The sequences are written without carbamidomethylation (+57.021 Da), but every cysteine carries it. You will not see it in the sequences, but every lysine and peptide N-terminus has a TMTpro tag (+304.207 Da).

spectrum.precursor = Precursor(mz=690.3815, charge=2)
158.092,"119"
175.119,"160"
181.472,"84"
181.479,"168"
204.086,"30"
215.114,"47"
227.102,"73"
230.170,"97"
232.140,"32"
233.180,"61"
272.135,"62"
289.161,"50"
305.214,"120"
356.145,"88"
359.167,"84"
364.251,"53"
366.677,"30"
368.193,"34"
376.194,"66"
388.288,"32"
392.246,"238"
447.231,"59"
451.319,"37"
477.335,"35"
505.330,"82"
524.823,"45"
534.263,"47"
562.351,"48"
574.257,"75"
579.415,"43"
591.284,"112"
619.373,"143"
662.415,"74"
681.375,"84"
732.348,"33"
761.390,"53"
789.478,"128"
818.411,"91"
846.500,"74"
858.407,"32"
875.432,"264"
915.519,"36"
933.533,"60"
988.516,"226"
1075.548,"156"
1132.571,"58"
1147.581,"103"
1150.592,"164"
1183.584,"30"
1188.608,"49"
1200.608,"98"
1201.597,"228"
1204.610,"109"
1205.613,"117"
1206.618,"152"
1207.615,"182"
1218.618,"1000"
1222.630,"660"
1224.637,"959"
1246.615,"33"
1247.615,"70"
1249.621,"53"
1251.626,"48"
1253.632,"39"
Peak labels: 175.119 is y1, 232.140 is y2, 289.161 is y3, 376.194 is y4, 447.231 is y5, 534.263 is y6, 591.284 is y7, 761.390 is y9, 818.411 is y10, 875.432 is y11, 988.516 is y12, 392.246 is b1, 505.330 is b2, 562.351 is b3, 619.373 is b4, 789.478 is b6, 846.500 is b7, 933.533 is b8, 158.092 is y1-17, 215.114 is y2-17, 272.135 is y3-17, 359.167 is y4-17, 574.257 is y7-17, 858.407 is y11-17, 915.519 is b8-18, 364.251 is a1, 477.335 is a2, 681.375 is p-18^2+, 305.214 is cleaved tag
Rank 1: SLGGAVGSASGGR
Estimated confidence: near certain, 99%
PTMs: only the fixed ones; Chemical formula: C50[13C]7H99N17[15N]2O20; Theoretical neutral mass: 1378.7489 Da; Precursor error: -0.4 ppm; Explained intensity: 34%; Order taken from the database: A5-V6

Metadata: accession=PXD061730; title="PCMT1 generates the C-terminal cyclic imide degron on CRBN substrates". Species in the dataset: Homo sapiens and Mus musculus. The study tests whether the enzyme PCMT1 forms the C-terminal cyclic imide degron recognised by cereblon (CRBN), and how PCMT1 and CRBN regulate substrates such as GLUL and PPA1. The deposited runs are high-pH fractions of one TMT-multiplexed proteome of hippocampus from wild-type and Crbn knockout mice, with 4 mice per genotype. Sample details: run type: fraction series; material: hippocampus; tmt channels: wild type and Crbn knockout mice (4 each); fraction: 10. The digesting enzyme was trypsin. Spectra from Orbitrap Eclipse, fragmentation method HCD.